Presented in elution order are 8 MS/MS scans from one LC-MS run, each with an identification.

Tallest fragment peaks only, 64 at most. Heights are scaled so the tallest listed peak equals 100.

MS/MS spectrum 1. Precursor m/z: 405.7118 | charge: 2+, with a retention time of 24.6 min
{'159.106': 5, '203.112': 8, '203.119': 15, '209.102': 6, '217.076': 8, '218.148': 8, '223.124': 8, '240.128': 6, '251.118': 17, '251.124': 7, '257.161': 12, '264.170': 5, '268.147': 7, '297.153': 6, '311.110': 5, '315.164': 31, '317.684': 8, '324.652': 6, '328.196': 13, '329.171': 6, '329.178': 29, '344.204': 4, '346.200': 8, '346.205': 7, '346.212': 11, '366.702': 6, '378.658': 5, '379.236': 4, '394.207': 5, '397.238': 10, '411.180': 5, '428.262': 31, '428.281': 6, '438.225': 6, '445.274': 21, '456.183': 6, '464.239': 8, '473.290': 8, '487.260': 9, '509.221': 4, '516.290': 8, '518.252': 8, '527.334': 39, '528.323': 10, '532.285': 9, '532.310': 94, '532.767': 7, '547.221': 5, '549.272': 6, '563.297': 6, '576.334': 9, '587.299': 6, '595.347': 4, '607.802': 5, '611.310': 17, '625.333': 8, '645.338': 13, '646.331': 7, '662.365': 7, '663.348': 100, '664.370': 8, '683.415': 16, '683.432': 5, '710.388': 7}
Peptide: FMSVQAK (0.99)
Chemical formula: C36H59N9O10S
Stretches of unproven order: A6-K7
Annotated peaks: 218.15 is y2, 251.12 is a2, 297.15 is internal-SVQ-H2O, 315.16 is internal-SVQ, 328.20 is y3-H2O, 329.18 is y3-NH3, 346.21 is y3, 445.27 is y4, 532.31 is y5, 645.34 is y6-H2O, 646.33 is y6-NH3, 663.35 is y6

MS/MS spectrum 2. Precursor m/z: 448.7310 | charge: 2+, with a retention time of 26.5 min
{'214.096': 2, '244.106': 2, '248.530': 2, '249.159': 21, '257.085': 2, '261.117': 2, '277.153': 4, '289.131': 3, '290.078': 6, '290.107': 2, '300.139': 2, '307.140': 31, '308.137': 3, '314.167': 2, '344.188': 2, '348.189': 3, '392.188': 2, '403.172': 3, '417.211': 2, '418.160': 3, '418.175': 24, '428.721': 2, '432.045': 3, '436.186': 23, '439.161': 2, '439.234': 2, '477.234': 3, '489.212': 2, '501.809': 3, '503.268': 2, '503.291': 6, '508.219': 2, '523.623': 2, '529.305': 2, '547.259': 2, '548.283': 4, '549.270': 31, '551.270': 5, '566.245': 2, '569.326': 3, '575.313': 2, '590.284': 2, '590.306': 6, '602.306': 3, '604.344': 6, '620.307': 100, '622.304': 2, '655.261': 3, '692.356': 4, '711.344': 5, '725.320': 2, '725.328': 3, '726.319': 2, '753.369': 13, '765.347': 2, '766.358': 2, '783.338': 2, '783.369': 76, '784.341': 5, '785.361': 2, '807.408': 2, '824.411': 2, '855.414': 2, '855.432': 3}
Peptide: IYAIEC(cam)K (0.99)
Chemical formula: C40H65N9O12S
Stretches of unproven order: C6-K7
Annotated peaks: 249.16 is a2, 277.15 is b2, 289.13 is y2-H2O, 290.08 is internal-EC(cam), 307.14 is y2, 348.19 is b3, 392.19 is y6(2+), 418.18 is y3-H2O, 436.19 is y3, 477.23 is internal-YAIE, 549.27 is y4, 620.31 is y5, 765.35 is y6-H2O, 783.37 is y6

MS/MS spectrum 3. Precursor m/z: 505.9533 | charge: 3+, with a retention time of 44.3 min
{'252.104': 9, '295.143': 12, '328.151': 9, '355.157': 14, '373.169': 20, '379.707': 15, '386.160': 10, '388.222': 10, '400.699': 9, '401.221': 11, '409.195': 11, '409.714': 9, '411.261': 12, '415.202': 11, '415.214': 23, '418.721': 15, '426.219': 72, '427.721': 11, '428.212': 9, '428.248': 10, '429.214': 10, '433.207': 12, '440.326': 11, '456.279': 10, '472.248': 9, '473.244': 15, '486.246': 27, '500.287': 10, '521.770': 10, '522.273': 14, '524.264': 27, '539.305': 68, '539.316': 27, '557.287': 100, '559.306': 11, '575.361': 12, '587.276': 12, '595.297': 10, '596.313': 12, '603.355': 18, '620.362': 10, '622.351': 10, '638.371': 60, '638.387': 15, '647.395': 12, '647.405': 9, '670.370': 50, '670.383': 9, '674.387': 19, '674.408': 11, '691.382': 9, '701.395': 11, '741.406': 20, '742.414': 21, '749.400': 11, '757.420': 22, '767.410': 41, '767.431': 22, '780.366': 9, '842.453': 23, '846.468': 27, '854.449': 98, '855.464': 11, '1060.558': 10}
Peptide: KIDVFATAIAAHMK (0.99)
Chemical formula: C69H114N18O18S
Stretches of unproven order: K1-V4, H12-K14
Annotated peaks: 379.71 is b7-NH3(2+), 388.22 is b7(2+), 415.21 is y3, 433.21 is internal-DVFA, 456.28 is b4, 486.25 is y4, 521.77 is y10-H2O(2+), 522.27 is y10-NH3(2+), 557.29 is y5, 603.36 is b5, 670.37 is y6, 674.39 is b6, 741.41 is y7, 757.42 is b7-H2O, 842.45 is y8, 846.47 is b8, 1060.56 is y10

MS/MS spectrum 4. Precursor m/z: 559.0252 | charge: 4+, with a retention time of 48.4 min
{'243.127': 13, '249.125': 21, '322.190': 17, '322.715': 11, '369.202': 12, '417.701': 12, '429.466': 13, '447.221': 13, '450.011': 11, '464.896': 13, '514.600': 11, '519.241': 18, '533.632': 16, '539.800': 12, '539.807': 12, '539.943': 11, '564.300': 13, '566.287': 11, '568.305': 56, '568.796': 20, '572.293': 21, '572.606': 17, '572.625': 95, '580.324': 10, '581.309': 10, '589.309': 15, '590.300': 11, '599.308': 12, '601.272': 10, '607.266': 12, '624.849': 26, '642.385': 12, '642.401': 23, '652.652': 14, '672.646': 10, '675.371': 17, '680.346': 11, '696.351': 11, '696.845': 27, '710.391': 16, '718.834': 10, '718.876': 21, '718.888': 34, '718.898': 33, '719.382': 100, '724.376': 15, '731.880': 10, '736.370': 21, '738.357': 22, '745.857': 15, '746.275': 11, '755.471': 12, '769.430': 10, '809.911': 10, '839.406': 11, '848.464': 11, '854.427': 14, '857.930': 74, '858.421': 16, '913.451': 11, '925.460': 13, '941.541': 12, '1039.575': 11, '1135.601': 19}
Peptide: LEFEPFDNYHGELPEIRK (0.90)
Chemical formula: C103H149N25O31
Stretches of unproven order: L1-E4, F6-Y9, G11-E12, P14-K18
Annotated peaks: 519.24 is b4, 539.81 is y9(2+), 539.94 is y13(3+), 572.29 is y14(3+), 642.40 is y5, 755.47 is y6, 857.93 is y14(2+), 913.45 is y15-H2O(2+), 941.54 is y8

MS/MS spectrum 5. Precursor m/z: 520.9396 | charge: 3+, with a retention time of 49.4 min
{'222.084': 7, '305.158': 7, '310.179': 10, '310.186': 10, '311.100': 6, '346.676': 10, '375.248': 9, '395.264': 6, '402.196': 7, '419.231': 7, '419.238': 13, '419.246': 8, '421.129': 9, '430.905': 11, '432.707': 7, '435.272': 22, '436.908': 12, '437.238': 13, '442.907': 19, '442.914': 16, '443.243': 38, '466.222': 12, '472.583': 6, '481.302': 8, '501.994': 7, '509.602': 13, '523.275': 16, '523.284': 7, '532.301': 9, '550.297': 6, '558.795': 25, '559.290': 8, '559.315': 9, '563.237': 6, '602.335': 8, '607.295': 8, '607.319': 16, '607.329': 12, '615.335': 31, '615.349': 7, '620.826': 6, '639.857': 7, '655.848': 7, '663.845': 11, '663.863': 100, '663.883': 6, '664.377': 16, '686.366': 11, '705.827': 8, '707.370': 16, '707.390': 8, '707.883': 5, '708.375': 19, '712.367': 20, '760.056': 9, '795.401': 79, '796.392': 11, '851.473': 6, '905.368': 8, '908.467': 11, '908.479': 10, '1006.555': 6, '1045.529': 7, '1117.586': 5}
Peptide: FSPIAHISTGDLFR (0.99)
Chemical formula: C72H109N19O20
Stretches of unproven order: L12-R14
Annotated peaks: 305.16 is y2-NH3, 419.24 is internal-PIAH, 435.27 is y3, 442.91 is y12(3+), 523.28 is y9(2+), 550.30 is y4, 558.80 is y10(2+), 607.32 is y5, 615.34 is y11(2+), 663.86 is y12(2+), 707.37 is y13(2+), 708.38 is y6, 795.40 is y7, 908.48 is y8, 1045.53 is y9

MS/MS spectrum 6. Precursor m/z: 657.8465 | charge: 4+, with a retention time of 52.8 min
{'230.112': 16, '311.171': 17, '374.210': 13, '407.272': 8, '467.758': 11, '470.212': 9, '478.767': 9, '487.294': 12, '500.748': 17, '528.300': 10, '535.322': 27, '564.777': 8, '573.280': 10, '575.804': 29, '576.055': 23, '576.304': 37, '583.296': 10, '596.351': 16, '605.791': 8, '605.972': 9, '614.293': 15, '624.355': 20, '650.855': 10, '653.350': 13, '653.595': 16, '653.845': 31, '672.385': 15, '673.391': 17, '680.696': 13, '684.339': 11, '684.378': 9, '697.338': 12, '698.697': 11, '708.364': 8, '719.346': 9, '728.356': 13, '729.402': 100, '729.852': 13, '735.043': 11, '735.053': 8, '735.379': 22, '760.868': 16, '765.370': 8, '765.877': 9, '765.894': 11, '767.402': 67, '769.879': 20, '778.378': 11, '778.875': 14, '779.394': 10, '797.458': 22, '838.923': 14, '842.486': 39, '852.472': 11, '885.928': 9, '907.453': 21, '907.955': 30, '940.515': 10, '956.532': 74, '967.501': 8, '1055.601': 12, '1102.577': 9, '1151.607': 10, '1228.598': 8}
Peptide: QTVPYIIHFGGDGSTVNIGHQFLK (0.99)
Chemical formula: C121H182N32O34
Stretches of unproven order: Q1-T2, F9-G11, G13-T15, F22-K24
Annotated peaks: 230.11 is b2, 311.17 is b3-H2O, 374.21 is internal-PYI, 407.27 is y3, 467.76 is b8-H2O(2+), 470.21 is internal-GHQF, 478.77 is y8(2+), 487.29 is internal-PYII, 528.30 is y9(2+), 535.32 is y4, 575.80 is y21(4+), 576.06 is y21(4+) 13C, 576.30 is y21(4+) 13C2, 624.36 is internal-PYIIH, 650.86 is y12(2+), 653.35 is parent-H2O(4+), 653.60 is parent-NH3(4+), 653.85 is parent-NH3(4+) 13C, 672.39 is y5, 680.70 is y19(3+), 684.34 is b13-H2O(2+), 684.38 is b6-H2O, 698.70 is b20(3+), 708.36 is y13(2+), 728.36 is b14-NH3(2+), 729.40 is y6, 735.04 is y20(3+), 735.38 is y20(3+) 13C, 767.40 is y21(3+), 778.38 is b15-H2O(2+), 778.88 is b15-NH3(2+), 797.46 is b7-H2O, 838.92 is y16(2+), 842.49 is y7, 907.45 is y17(2+), 907.96 is y17(2+) 13C, 956.53 is y8, 1055.60 is y9

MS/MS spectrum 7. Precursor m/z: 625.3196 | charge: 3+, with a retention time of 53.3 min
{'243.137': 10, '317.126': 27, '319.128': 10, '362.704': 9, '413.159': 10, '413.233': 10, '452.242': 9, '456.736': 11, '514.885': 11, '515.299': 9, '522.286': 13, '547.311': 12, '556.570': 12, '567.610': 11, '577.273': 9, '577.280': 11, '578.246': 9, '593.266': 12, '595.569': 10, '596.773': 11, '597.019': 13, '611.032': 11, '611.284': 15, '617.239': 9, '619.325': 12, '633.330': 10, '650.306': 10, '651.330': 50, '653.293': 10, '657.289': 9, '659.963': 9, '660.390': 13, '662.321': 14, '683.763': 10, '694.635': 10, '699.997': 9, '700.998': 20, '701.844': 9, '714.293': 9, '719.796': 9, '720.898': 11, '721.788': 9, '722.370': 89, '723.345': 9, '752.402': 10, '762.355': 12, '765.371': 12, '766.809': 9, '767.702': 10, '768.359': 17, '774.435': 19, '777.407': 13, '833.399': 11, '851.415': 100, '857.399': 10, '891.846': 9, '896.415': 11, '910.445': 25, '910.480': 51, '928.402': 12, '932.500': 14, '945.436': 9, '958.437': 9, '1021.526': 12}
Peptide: VFKVDYTGLEAEFEVK (0.90)
Chemical formula: C88H132N18O27
Stretches of unproven order: V1-Y6, F13-K16
Annotated peaks: 522.29 is y4, 619.33 is parent-H2O(3+), 633.33 is y5-H2O, 651.33 is y5, 722.37 is y6, 752.40 is b6, 833.40 is y7-H2O, 851.42 is y7, 910.48 is b8, 1021.53 is y9

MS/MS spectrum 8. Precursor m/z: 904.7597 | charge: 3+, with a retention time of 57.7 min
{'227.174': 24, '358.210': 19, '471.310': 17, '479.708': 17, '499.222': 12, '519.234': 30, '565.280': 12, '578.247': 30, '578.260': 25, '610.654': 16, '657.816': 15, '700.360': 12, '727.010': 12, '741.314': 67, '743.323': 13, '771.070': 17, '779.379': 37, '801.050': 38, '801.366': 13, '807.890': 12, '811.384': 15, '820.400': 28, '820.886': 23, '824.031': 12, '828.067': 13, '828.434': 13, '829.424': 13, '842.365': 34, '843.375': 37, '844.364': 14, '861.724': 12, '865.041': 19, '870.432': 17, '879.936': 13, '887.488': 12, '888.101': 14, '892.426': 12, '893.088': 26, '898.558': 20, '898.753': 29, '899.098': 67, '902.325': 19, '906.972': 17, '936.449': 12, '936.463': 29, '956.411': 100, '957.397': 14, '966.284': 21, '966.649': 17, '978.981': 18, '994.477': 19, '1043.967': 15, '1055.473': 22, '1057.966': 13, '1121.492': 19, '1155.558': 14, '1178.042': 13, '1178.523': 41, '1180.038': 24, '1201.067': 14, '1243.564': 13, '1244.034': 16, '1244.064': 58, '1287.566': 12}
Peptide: ILMLEGMHPEYIETVNTYC(cam)WGR (0.90)
Chemical formula: C121H182N30O35S3
Stretches of unproven order: E5-Y11, I12-T14, C19-R22
Annotated peaks: 227.17 is b2, 358.21 is b3, 519.23 is y8-H2O(2+), 578.25 is y4, 657.82 is b11(2+), 741.31 is y5, 820.40 is b14-H2O(2+), 842.37 is y6, 898.75 is parent-H2O(3+), 899.10 is parent-NH3(3+), 956.41 is y7, 1055.47 is y8, 1121.49 is y18(2+), 1178.04 is y19(2+), 1243.56 is y20(2+)

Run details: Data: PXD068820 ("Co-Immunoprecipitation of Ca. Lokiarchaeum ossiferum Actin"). Sample source (organism): Candidatus Lokiarchaeum ossiferum. Protease: trypsin. The data come from timsTOF HT.